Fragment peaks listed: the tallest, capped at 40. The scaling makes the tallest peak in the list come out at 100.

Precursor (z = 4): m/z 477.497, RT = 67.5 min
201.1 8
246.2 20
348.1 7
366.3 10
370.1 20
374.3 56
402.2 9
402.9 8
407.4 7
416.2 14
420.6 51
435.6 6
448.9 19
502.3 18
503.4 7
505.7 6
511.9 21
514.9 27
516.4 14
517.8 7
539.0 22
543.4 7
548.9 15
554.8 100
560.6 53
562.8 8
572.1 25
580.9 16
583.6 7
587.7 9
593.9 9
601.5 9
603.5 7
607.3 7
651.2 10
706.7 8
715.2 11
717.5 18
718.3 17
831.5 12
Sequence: DLHIQSHISETRDEVK
Estimated probability: 99%
Calculated mass: 1905.9545 Da
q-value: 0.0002
Source protein: Guanine deaminase (GDA, A0AAA9S969)
Protein positions: 234-249
Measured neutral mass: 1905.959 Da
Residues whose order the peaks leave open: D1-L2, S6-H7, I8-S9, T11-D13, V15-K16
Identified fragments:
201.1  a2
246.2  y2
366.3  b3
374.3  y6^2
416.2  b7^2
511.9  b13^3
514.9  y13^3
516.4  b9^2
539.0  y9^2
554.8  b14^3
560.6  y14^3
572.1  b10-H2O^2
580.9  b10^2
651.2  y11^2
715.2  y12^2
831.5  b7 or b14^2

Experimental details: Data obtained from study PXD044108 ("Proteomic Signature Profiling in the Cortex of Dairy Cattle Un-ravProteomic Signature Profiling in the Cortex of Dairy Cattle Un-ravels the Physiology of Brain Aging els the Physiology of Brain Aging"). Source species: Bos taurus. Label-free shotgun proteomics of brain cortex from adult and aged dairy cattle to find proteins that change with aging. Five adult and five aged animals were compared, each run in technical duplicate. The sample: material: brain cortex; health: healthy; treatment: adult (7-12 years). The proteins were cleaved with trypsin. Run on LTQ Orbitrap, fragmented with CID. The fragment scans are low resolution (about ±0.5 m/z).